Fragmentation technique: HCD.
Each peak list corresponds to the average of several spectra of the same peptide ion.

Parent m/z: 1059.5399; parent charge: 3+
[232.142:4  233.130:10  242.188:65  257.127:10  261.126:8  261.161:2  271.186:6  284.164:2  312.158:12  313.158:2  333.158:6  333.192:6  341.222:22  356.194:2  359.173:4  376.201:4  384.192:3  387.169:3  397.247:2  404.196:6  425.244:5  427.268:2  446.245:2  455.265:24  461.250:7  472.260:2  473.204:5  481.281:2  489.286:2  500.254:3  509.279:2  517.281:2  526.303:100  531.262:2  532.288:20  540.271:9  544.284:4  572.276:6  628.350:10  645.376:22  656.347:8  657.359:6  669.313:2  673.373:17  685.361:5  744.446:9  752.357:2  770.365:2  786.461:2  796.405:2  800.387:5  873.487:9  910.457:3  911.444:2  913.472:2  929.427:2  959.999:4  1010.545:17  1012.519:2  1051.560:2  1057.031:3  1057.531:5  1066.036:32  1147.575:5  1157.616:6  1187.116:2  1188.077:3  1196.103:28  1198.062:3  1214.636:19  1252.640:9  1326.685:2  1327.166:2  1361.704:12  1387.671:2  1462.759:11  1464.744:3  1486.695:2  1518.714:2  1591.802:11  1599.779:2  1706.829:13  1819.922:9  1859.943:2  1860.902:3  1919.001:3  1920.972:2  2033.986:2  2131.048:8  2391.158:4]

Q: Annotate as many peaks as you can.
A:
m/z 526.30: b5
m/z 242.19: a2
m/z 1066.04: y19++
m/z 1196.10: y21++
m/z 455.27: b4
m/z 645.38: y6
m/z 341.22: b3
m/z 532.29: y5
m/z 1214.64: y11
m/z 673.37: b6
m/z 1010.55: y9
m/z 1706.83: y15
m/z 1361.70: y12
m/z 312.16: int PDV
m/z 1591.80: y14
m/z 1462.76: y13
m/z 233.13: int PY-CO
m/z 257.13: int ANA
m/z 628.35: y6-NH3
m/z 540.27: int PDVLD
m/z 744.45: y7
m/z 873.49: y8
m/z 1819.92: y16
m/z 1252.64: y22++
m/z 261.13: int PY
m/z 2131.05: y19
m/z 656.35: b6-NH3
m/z 461.25: y4
m/z 572.28: int PYPDV
m/z 333.19: y3
m/z 333.16: int NAF
m/z 1157.62: y10
m/z 404.20: int ANAF
m/z 657.36: b6-NH3 isotope
m/z 1147.58: y20++
m/z 473.20: int PYPD
m/z 1057.53: y19-NH3++
m/z 685.36: int PYPDVL
m/z 425.24: int PDVL
m/z 960.00: y17++
m/z 2391.16: y21
m/z 232.14: y2
m/z 1057.03: y19-H2O++
m/z 1464.74: b26-NH3++
m/z 1919.00: y17
m/z 910.46: y16++
m/z 356.19: int VANA
m/z 261.16: int FL
m/z 796.41: y14++
m/z 446.25: int NAFL
m/z 669.31: int PDVLDE
m/z 427.27: a4
m/z 313.16: int PDV isotope
m/z 509.28: b5-NH3
m/z 786.46: b7
m/z 2033.99: y18

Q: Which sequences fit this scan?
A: {"[Carbamidomethyl]-IVANAFLPYPDVLDETFGFHEVIAQTGR": "firm, 99%"}

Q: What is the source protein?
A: Ribosomal RNA small subunit methyltransferase C (rsmC, P39406), residues 301 to 328.

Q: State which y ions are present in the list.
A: y2, y3, y4, y5, y6, y7, y8, y9, y10, y11, y12, y13, y14, y15, y16, y17, y18, y19, y20, y21 and y22.

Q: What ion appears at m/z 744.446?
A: Ion y7 is the peak at m/z 744.446: the last 7 residues (VIAQTGR), charge 1+.

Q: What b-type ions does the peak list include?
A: b3, b4, b5, b6 and b7.